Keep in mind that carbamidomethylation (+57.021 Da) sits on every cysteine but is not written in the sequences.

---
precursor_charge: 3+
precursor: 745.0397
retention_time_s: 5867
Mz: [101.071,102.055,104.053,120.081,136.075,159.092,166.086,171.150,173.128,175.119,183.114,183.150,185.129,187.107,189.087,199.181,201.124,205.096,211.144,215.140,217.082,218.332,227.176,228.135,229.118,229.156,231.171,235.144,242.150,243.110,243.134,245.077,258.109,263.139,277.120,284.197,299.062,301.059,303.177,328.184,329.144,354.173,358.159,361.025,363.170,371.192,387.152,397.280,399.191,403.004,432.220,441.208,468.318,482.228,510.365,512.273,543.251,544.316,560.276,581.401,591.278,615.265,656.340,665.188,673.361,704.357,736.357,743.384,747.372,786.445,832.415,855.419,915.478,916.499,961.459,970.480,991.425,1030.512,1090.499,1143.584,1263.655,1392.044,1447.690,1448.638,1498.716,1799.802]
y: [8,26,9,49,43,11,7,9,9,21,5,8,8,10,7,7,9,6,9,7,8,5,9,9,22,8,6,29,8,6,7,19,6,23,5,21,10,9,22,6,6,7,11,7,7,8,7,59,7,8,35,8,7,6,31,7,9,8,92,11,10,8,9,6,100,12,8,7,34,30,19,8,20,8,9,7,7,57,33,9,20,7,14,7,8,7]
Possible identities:
* YVAQEIQEEIDELLQEQR (confidence 0.99)
PTMs: none; Molecular formula: C96H153N25O36; Monoisotopic mass: 2232.0910 Da; Intensity explained: 57%; Bonds covered: 14 of 17; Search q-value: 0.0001; From protein: Amyloid beta precursor like protein 2 (APLP2, Q06481); Organism: Homo sapiens; Order not fixed by the main ion series: Y1-V2, A3-E5
Assigned peaks: y1 175.119 | y2 303.177 | y3 432.220 | y4 560.276 | y5 673.361 | y6 786.445 | y7 915.478 | y8 1030.512 | y9 1143.584 | b2 263.139 | b5 591.278 | b6 704.357 | b7 832.415 | b8 961.459 | b9 1090.499 | y4-NH3 543.251 | y5-NH3 656.340 | a2 235.144 | int LL-CO 199.181 | int ID-CO 201.124 | int EI-CO 215.140 | int DE-CO 217.082 | int LL 227.176 | int ID 229.118 | int IQ 242.150 | int EI 243.134 | int DE 245.077 | int QE 258.109 | int AQE 329.144 | int EID 358.159 | int QEI 371.192 | int QEE 387.152 | imm Q 101.071 | imm E 102.055 | imm Y 136.075

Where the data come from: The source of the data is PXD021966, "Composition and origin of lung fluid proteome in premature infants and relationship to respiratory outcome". The material is from Homo sapiens. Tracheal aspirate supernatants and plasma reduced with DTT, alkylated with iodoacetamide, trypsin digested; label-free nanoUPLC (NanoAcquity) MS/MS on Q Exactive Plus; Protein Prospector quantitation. The sample: material: tracheal aspirate; clinical group: intubated premature infant with lung injury. The proteins underwent trypsin digestion. Fragmentation technique: HCD.